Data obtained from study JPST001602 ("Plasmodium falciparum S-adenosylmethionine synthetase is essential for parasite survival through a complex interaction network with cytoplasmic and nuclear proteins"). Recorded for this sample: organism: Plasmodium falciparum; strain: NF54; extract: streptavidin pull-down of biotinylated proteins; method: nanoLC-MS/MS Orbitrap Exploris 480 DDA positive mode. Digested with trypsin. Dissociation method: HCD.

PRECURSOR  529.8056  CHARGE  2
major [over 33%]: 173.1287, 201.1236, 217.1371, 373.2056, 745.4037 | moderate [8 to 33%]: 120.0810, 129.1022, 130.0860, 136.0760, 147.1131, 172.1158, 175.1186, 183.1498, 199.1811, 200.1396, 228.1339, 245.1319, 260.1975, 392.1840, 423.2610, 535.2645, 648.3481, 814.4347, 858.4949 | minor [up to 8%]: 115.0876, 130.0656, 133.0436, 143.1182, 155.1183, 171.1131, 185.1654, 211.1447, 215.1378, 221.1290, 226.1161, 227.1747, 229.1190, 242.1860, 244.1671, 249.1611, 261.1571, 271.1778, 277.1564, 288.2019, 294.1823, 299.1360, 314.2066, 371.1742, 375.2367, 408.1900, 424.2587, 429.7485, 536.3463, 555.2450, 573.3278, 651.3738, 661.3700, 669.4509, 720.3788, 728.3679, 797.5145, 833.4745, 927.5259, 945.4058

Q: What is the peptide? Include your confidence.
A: SILPLC(cam)SIR - 99%

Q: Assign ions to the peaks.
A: imm(C(cam)) 133.0436, a2 173.1287, y1 175.1186, internal LP-CO 183.1498, internal IL-CO 199.1811, b2 201.1236, internal LP 211.1447, internal IL 227.1747, y2-NH3 271.1778, y2 288.2019, b3 314.2066, internal PLC(cam) 371.1742, y6^2 373.2056, y3 375.2367, y7^2 429.7485, y4 535.2645, y5 648.3481, y6-NH3 728.3679, y6 745.4037, y7 858.4949

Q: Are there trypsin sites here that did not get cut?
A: No, none.